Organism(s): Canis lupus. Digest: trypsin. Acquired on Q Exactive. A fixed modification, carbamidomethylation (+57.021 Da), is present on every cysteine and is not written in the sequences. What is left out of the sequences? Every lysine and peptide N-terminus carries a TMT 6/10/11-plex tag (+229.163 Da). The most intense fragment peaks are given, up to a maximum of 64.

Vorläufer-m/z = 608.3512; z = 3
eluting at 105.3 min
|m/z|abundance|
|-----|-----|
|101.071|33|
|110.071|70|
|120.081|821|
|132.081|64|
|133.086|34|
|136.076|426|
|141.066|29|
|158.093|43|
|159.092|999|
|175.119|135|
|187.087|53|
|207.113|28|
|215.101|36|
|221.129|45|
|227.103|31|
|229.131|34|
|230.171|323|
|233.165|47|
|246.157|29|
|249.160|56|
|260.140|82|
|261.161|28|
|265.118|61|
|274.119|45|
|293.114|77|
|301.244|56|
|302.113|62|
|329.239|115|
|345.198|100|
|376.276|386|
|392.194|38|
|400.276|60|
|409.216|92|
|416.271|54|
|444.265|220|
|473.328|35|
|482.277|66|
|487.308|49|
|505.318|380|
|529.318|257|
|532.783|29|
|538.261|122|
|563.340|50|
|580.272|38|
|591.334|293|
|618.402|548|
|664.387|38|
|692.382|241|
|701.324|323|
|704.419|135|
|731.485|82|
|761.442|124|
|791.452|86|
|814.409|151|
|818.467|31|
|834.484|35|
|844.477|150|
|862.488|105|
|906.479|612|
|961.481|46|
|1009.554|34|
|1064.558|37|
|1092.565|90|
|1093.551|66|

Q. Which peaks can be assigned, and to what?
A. y1 = 376.276, y2 = 505.318, y3 = 618.402, y4 = 731.485, b1 = 329.239, b2 = 400.276, b3 = 529.318, b4 = 692.382, b5 = 791.452, b6 = 906.479, b7 = 1092.565, y2-H2O = 487.308, a1 = 301.244, a4 = 664.387, a7 = 1064.558, internal VD = 215.101, internal EY-CO = 265.118, internal DW-CO = 274.119, internal EY = 293.114, internal DW = 302.113, imm. Y = 136.076, imm. W = 159.092, intact tag = 230.171

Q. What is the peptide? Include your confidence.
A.
1. VAEYVDWILEK	99%
Likely also present: DVFLGTFLYEYAR [z=3] - y1 = 175.119, y2 = 246.157, b2 = 444.265, y4 = 538.261, b3 = 591.334, y5 = 701.324, b4 = 704.419, b5 = 761.442, y6 = 814.409, b6 = 862.488, y7 = 961.481, b7 = 1009.554